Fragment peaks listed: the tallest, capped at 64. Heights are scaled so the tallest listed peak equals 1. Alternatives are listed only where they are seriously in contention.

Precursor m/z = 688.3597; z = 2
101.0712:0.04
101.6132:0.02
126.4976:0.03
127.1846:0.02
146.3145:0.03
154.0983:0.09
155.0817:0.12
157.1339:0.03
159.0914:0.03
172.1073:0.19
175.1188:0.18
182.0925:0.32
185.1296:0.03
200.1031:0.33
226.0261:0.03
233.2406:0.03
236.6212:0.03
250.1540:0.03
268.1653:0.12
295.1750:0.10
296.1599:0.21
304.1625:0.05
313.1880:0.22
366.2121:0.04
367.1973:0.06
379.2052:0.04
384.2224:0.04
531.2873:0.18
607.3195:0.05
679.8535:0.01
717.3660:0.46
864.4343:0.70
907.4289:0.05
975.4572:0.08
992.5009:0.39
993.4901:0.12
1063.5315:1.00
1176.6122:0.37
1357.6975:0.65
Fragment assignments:
a_1 101.0712
internal-AI-28 157.1339
imm. W 159.0914
a_2 172.1073
y_1 175.1188
b_2-18 182.0925
internal-AI 185.1296
b_2 200.1031
b_3-18 295.1750
b_3-17 296.1599
y_2 304.1625
b_3 313.1880
b_4-18 366.2121
b_4-17 367.1973
b_4 384.2224
y_4 531.2873
precursor-17^2 679.8535
y_5 717.3660
y_6 864.4343
y_7-17 975.4572
y_7 992.5009
y_8 1063.5315
y_9 1176.6122
Best hit: QAIAQFWNLER (confident, 99%)
Modified residues: none | Chemical formula: C63H94N18O17 | Share of listed intensity explained: 78% | Bonds covered: 8 of 10 | Observed mass: 1374.705 Da | Cleavage: one end was not made by the enzyme

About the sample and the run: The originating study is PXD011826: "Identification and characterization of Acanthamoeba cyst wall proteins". Taxon: Acanthamoeba castellanii str. Neff. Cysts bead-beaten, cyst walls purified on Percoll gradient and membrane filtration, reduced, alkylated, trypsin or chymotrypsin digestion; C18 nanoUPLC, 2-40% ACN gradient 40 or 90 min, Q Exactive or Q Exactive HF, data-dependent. Conditions of this sample: strain: Neff; material: purified mature cyst walls. The protein sample was treated with trypsin for digestion.